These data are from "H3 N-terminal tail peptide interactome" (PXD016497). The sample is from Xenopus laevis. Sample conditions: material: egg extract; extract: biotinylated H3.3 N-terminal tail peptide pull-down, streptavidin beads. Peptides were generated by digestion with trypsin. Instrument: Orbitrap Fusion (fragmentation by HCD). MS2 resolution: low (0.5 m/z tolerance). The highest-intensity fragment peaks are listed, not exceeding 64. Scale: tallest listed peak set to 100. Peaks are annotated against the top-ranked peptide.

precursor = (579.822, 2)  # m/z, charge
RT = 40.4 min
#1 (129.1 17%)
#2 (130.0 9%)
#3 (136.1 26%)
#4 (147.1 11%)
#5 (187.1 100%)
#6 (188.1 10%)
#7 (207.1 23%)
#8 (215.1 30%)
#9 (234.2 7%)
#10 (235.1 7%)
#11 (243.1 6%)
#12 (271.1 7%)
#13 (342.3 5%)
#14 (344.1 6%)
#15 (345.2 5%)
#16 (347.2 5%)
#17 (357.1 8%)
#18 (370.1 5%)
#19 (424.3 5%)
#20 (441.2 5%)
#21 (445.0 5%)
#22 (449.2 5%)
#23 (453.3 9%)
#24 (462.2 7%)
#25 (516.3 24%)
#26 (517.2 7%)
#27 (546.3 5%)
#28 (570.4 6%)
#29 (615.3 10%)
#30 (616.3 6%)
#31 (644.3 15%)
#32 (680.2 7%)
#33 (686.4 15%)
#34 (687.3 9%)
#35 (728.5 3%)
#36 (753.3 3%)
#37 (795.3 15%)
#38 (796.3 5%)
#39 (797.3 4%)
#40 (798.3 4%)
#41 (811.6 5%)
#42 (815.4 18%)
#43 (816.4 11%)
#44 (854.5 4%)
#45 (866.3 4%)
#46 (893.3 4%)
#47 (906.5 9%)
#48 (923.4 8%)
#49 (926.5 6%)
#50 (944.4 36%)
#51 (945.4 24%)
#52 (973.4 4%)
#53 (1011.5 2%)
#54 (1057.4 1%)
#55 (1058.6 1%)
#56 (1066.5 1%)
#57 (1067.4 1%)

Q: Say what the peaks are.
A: 147.1 (y1+ +K), 345.2 (y3+ +VV), 516.3 (y5+ +GN), 615.3 (y6+ +V), 686.4 (y7+ +A), 815.4 (y8+ +E), 944.4 (y9+ +E), 215.1 (b2+ +TL), 344.1 (b3+ +E), 129.1 (y1-H2O+), 441.2 (y4-H2O+), 926.5 (y9-H2O+), 187.1 (a2+), 517.2 (y5+ 13C), 687.3 (y7+ 13C), 816.4 (y8+ 13C), 945.4 (y9+ 13C)

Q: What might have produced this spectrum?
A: {"TLEEAVGNVVK": 0.99}

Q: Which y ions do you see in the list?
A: y1, y3, y5, y6, y7, y8 and y9.

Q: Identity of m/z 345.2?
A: m/z 345.2 is assigned as y3+, that is, the last 3 residues (VVK), charge 1+.

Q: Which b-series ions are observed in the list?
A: b2 and b3.